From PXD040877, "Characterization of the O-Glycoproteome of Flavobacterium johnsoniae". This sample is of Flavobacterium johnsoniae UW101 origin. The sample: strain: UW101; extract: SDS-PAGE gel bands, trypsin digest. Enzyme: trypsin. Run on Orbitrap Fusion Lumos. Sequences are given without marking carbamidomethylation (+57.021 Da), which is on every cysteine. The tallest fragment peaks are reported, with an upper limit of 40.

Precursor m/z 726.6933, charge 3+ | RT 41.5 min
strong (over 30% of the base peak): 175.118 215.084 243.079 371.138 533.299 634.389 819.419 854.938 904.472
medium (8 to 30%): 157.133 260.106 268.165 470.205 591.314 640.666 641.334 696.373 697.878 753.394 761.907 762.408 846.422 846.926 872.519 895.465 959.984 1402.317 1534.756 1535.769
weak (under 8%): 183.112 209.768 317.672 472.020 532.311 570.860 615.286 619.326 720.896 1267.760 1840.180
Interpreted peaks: 854.938 [y15^2]; 371.138 [b3]; 819.419 [y14^2]; 533.299 [y9^2]; 904.472 [y16^2]; 175.118 [y1]; 762.408 [y13^2 13C]; 761.907 [y13^2]; 697.878 [y12^2]; 641.334 [y11^2]; 470.205 [b4]; 753.394 [y13-NH3^2]; 846.926 [y15-NH3^2 13C]; 895.465 [y16-H2O^2]; 959.984 [y17^2]; 260.106 [b2]; 846.422 [y15-NH3^2]; 696.373 [y6]
Best hit: CVQ[Ammonia-loss]VADQLTDNRVHGVLDR
Certainty: 75%
Precursor neutral mass: 2177.058 Da